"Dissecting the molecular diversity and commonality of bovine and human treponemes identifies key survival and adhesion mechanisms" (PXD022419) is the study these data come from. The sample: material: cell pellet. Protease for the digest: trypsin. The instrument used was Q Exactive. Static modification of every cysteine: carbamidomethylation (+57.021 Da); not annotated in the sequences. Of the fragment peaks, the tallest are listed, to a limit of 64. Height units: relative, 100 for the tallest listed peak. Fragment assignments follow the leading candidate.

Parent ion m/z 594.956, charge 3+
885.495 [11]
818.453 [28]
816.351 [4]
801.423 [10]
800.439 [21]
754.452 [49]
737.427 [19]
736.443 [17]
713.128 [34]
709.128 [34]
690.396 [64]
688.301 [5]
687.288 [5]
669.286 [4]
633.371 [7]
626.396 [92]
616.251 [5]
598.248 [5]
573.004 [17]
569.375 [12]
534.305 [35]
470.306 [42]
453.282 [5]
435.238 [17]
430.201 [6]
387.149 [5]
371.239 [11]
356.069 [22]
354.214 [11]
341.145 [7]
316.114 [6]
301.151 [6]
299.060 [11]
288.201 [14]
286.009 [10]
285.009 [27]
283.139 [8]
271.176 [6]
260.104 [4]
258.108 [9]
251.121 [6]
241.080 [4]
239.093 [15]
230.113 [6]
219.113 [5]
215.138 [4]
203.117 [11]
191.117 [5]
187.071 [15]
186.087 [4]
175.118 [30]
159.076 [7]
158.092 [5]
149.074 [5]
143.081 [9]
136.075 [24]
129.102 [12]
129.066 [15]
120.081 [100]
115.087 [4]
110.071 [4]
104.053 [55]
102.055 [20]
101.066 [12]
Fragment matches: 102.055 (immonium E) | 104.053 (immonium M) | 120.081 (immonium F) | 129.066 (b2) | 158.092 (y1-NH3) | 175.118 (y1) | 230.113 (a3) | 258.108 (b3) | 271.176 (y2-NH3) | 288.201 (y2) | 301.151 (internal-SAAA) | 316.114 (internal-GEE) | 371.239 (y3-CH4SO) | 387.149 (b4) | 435.238 (y3) | 470.306 (y4-CH4SO) | 534.305 (y4) | 569.375 (y5-CH4SO) | 598.248 (b7-H2O) | 616.251 (b7) | 626.396 (y6-CH4SO) | 633.371 (y5) | 669.286 (b8-H2O) | 687.288 (b8) | 690.396 (y6) | 754.452 (y7-CH4SO) | 801.423 (y7-NH3) | 816.351 (b9-H2O) | 818.453 (y7) | 885.495 (y8-CH4SO)
Putative peptide: AGEESAAAFMQGVVM[Oxidation]IR
Probability correct: 0.99
Chemical formula: C75H123N21O25S2 | Calculated monoisotopic mass: 1781.8440 Da | Bond coverage: 12 of 16 | Source protein: Protein GrpE (grpE, A0AA87NVC7) | Neutral mass: 1781.846 Da | Residues the ladder does not order: A1-G2, S5-A7, F9-M10